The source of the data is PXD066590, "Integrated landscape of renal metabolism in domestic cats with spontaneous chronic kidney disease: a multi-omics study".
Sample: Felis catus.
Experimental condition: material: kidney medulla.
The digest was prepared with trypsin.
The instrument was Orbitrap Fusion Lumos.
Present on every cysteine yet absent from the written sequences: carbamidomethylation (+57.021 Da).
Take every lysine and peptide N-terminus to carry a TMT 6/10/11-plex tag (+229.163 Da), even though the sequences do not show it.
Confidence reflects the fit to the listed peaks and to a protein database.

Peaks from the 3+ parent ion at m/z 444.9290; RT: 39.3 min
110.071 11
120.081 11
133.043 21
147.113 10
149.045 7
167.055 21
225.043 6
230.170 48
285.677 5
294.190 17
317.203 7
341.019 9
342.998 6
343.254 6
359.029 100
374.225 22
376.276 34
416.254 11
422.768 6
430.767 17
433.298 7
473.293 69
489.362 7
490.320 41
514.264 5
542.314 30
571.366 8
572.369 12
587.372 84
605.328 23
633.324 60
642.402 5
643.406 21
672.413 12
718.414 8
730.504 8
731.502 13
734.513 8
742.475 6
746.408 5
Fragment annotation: {"376.276": "y1 +K", "490.320": "y2 +N", "587.372": "y3 +P", "294.190": "y3++", "317.203": "b1 +S", "374.225": "b2 +G", "473.293": "b3 +V", "633.324": "b4 +C", "746.408": "b5 +I", "285.677": "y3-NH3++", "605.328": "a4", "718.414": "a5", "133.043": "C(cam) immonium", "230.170": "cleaved tag"}
Putative peptide: SGVCIPNK
P(correct): 99%
Competing matches: none found
Modified residues: only the fixed ones
Matched intensity: 55%
Bond coverage: 7 of 7
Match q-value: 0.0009
From protein: Acrosin (CFI, A0ABI7ZBP8)
Observed mass: 1331.765 Da
Order not shown by the fragments: none